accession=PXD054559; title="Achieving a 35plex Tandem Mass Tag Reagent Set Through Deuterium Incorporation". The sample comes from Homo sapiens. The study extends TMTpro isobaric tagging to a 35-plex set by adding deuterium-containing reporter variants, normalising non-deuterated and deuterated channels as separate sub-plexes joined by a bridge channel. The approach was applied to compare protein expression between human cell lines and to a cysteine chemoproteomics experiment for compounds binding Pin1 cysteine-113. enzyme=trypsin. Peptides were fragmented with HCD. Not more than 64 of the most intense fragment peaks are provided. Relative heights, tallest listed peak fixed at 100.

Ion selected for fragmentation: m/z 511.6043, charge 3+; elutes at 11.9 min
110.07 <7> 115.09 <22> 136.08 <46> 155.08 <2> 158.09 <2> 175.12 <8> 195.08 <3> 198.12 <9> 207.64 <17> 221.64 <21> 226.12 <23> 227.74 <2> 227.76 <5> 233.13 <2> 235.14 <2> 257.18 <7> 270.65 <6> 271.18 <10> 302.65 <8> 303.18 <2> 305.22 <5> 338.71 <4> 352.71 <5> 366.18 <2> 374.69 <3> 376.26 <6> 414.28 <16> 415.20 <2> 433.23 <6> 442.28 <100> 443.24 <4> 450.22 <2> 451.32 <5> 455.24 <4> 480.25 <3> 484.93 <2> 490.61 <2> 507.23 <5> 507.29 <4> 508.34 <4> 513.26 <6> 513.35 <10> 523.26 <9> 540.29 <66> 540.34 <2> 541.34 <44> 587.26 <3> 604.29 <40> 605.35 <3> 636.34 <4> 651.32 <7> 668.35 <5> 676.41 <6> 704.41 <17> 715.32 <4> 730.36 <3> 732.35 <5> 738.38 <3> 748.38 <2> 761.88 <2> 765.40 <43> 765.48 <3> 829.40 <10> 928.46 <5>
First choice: (tmtpro)-HVYPQPGM(ox)QR [0.99]
Mods: a TMTpro tag on the N-terminus and oxidation on M8 | Formula: C61[13C]7H106N18[15N]2O18S | Calculated mass: 1531.7890 Da | Precursor mass error: +1.3 ppm | Bonds covered: 9 of 9 | Observed mass: 1531.791 Da | Cleavage: one end was not made by the enzyme
Peak identities: b1 = 442.28 | y5-CH4SO = 540.29 | immonium Y = 136.08 | b2 = 541.34 | y7-CH4SO = 765.40 | y5 = 604.29 | int. PQ = 226.12 | b1++ = 221.64 | b3 = 704.41 | a1 = 414.28 | a2 = 513.35 | y7 = 829.40 | b2++ = 271.18 | int. PQ-CO = 198.12 | y5++ = 302.65 | y1 = 175.12 | immonium H = 110.07 | a3 = 676.41 | y5-CH4SO++ = 270.65 | y6-CH4SO = 668.35 | y8-CH4SO = 928.46 | b3++ = 352.71 | cleaved tag = 305.22 | y6 = 732.35 | y4 = 507.23 | y6-NH3 = 715.32 | y4-CH4SO = 443.24 | y5-NH3 = 587.26 | y3 = 450.22 | int. PG = 155.08 | y1-NH3 = 158.09 | y2 = 303.18 | y7++ = 415.20